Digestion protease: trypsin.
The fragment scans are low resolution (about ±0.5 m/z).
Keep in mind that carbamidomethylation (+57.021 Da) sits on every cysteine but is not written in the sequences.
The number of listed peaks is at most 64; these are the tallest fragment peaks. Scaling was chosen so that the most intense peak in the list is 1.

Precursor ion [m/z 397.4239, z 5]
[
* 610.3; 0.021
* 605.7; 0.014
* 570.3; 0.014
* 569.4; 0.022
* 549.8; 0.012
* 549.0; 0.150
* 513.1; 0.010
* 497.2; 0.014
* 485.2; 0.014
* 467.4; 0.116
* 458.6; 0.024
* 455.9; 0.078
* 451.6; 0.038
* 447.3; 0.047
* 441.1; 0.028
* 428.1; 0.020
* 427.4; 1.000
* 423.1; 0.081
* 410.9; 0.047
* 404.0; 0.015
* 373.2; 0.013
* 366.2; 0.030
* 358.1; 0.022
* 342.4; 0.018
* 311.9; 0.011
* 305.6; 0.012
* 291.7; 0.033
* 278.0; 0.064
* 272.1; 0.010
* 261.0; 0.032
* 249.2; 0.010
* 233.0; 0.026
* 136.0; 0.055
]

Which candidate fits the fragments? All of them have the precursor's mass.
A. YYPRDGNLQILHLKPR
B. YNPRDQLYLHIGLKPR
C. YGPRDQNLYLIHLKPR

B = YNPRDQLYLHIGLKPR.

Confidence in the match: 99%
Peak labels:
b2-NH3: 261.0
b2: 278.0
b3-NH3: 358.1
y7 2+: 410.9
y8 2+: 467.4
y9 2+: 549.0